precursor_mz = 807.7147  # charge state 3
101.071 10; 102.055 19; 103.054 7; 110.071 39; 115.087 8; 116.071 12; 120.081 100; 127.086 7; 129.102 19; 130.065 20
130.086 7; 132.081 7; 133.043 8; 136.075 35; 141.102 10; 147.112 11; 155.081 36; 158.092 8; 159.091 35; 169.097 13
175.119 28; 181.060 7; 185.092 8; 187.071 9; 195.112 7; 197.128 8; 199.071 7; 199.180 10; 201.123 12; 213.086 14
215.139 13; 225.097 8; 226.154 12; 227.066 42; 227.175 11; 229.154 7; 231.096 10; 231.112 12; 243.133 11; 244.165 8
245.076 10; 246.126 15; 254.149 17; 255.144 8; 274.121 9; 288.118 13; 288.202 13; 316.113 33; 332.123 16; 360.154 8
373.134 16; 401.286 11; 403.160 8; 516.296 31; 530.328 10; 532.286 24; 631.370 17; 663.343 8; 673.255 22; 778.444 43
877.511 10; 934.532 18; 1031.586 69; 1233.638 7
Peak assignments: 120.08: imm F, 1031.59: y9, 778.44: y6, 227.07: b2-H2O, 155.08: internal PG, 159.09: imm W, 316.11: b3, 516.30: y9++, 175.12: y1, 673.26: b6, 102.06: a1, 934.53: y8, 631.37: y5, 254.15: internal PGV, 373.13: b4, 246.13: internal C[Carbamidomethyl]L-CO, 213.09: internal DP, 288.12: a3, 288.20: y2, 215.14: internal IE-CO, 243.13: internal IE, 401.29: y3, 227.18: internal LI, 245.08: b2, 530.33: y4, 231.10: internal TE, 877.51: y7, 199.18: internal LI-CO, 187.07: internal DA, 274.12: internal C[Carbamidomethyl]L, 185.09: internal DP-CO, 158.09: y1-NH3, 133.04: imm C(cam), 127.09: internal PG-CO, 1233.64: y11
Top hit: [Acetyl]-SDAGNWC[Carbamidomethyl]LIESDPGVFTELIR, probability 99%
PTMs: acetylation on the N-terminus and carbamidomethylation on C7
Molecular formula: C106H161N27O36S
Monoisotopic mass: 2420.1318 Da
Explained intensity: 67%
Bond coverage: 14 of 20
Source protein: Ubiquitin carboxyl-terminal hydrolase (bma-ubh-4, A0A0K0J4C4)
Residues: 2-22
Organism: Brugia malayi

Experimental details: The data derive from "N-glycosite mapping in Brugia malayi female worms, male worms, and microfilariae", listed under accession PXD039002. The sample material stems from Brugia malayi. Conditions of this sample: material: microfilariae; time: microfilariae; treatment: PNGase F deglycosylation in 18O water; extract: total tryptic peptides (no enrichment). Protease used: trypsin. MS/MS on Q Exactive, fragmentation by HCD.